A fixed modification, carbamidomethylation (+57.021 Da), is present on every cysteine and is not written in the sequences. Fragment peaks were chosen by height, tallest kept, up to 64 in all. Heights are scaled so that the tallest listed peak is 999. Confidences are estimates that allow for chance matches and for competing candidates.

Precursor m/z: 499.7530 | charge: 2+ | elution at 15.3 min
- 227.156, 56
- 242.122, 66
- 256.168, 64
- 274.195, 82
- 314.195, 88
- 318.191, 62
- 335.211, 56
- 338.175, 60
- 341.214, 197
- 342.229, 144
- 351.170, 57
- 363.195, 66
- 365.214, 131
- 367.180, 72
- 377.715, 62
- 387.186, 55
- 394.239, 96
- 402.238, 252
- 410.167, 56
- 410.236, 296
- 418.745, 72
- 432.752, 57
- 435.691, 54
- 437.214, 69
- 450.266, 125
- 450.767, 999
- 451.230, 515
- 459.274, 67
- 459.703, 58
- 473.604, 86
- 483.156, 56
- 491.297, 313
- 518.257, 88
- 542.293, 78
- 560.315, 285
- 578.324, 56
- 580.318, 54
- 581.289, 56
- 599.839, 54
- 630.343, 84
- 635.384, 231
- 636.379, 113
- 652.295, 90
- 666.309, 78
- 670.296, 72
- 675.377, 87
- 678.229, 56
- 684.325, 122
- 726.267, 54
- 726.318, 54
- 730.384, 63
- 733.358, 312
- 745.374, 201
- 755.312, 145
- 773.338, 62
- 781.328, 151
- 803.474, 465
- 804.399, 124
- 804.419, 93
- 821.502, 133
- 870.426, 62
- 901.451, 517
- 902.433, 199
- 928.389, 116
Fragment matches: 341.214 y3 +PPK, 733.358 y6 +PKS[Phospho], 367.180 y6++, 804.399 y7 +A, 901.451 y8 +P, 451.230 y8++, 491.297 b5, 410.236 y4-H3PO4, 635.384 y6-H3PO4, 318.191 y6-H3PO4++, 803.474 y8-H3PO4, 402.238 y8-H3PO4++, 560.315 b6-H3PO4, 377.715 b8-H3PO4++, 450.767 precursor-H3PO4++
Rank 1: PPAPKS[Phospho]PPK 0.99
PTMs: phosphorylation on S6; Chemical formula: C43H72N11O14P; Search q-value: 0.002; Protein: Formin-like protein 1 (FMNL1, O95466); Taxon: Homo sapiens; Termini: one end was not made by the enzyme

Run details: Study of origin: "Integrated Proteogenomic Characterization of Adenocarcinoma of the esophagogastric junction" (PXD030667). The specimen is from Homo sapiens. Digestion was done with trypsin. The instrument used was autoflex.